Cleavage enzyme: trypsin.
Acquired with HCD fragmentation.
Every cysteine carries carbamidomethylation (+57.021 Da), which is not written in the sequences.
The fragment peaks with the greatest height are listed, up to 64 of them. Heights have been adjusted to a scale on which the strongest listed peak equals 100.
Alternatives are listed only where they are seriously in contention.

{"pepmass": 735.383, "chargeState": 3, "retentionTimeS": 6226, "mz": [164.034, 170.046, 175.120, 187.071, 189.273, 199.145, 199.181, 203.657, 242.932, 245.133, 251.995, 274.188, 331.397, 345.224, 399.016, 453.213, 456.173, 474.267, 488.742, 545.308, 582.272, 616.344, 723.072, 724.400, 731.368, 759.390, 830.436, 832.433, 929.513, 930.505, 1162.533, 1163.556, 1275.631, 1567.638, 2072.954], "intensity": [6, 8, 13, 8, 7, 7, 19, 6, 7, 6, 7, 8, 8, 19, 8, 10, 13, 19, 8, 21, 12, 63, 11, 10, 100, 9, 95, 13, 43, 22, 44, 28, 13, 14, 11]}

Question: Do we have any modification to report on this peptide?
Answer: No, there is none to report.

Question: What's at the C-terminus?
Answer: Arginine, R.

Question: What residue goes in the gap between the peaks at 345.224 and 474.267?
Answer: The gap equals 129.043 and corresponds to glutamate (E), which has a residue mass of 129.043.

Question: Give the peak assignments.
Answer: 175.120 y1; 274.188 y2; 345.224 y3; 474.267 y4; 545.308 y5; 616.344 y6; 731.368 y7; 830.436 y8; 929.513 y9; 1162.533 b11; 1275.631 b12; 199.181 a2; 187.071 internal DA; 199.145 internal VV

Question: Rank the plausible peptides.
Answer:
1. IIGPDADFFGELVVDAAEAVR: 0.99